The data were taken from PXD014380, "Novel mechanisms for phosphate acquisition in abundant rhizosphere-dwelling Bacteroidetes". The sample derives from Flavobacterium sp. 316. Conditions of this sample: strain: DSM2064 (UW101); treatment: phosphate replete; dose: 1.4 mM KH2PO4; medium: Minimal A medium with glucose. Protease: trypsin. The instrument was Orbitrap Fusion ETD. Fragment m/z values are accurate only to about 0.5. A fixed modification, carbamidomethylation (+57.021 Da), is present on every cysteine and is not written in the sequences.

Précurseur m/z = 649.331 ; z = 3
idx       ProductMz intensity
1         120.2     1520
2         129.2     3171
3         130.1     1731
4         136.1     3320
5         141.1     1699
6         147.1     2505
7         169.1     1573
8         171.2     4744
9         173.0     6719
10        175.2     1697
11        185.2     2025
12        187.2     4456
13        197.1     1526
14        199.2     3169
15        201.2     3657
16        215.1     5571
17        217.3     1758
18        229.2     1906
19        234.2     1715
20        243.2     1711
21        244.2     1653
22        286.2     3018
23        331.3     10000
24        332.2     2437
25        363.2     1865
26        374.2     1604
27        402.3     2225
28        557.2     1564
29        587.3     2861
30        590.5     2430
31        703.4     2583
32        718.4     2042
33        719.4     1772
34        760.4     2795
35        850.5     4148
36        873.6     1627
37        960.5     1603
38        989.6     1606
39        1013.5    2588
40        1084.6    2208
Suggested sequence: VVSTEEDLIELMNAAPSK (confidence 99%)
Modified residues: none
Chemical formula: C83H140N20O31S
Monoisotopic mass: 1944.9714 Da
Share of listed intensity explained: 37%
Bonds covered: 10 of 17
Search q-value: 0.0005
Precursor neutral mass: 1944.971 Da
Assignments:
* 147.1 = y1
* 234.2 = y2
* 331.3 = y3
* 402.3 = y4
* 587.3 = y6
* 718.4 = y7
* 960.5 = y9
* 199.2 = b2
* 286.2 = b3
* 760.4 = b7
* 129.2 = y1-18
* 171.2 = a2